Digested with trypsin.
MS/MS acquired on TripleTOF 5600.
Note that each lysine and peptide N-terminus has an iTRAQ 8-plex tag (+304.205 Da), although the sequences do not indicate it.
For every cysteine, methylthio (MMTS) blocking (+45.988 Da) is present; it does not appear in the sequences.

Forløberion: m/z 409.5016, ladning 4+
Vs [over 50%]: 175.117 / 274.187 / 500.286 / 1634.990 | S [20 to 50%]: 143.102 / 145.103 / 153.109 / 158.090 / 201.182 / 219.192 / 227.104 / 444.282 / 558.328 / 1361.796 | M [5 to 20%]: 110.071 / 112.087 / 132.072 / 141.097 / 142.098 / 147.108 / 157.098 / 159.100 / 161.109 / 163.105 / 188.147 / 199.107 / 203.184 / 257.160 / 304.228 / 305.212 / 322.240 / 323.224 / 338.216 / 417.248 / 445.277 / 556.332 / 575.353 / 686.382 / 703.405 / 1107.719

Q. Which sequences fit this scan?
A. RNQKPEVR
How sure: very high

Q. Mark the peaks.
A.
- y2, 274.187
- y1, 175.117
- y4, 500.286
- b6, 1361.796
- y1-17, 158.090
- b2-17, 558.328
- cleaved tag, 305.212
- immonium R-17, 112.087
- b2, 575.353
- y2-17, 257.160
- b3, 703.405
- b3-17, 686.382

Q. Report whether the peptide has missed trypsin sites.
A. Missed cleavages: 1; C-terminal to R1.

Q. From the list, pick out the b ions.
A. b2, b3 and b6.

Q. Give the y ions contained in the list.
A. y1, y2 and y4.

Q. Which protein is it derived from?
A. Large ribosomal subunit protein eL24 (RPL24, P83731), residues 94 to 101.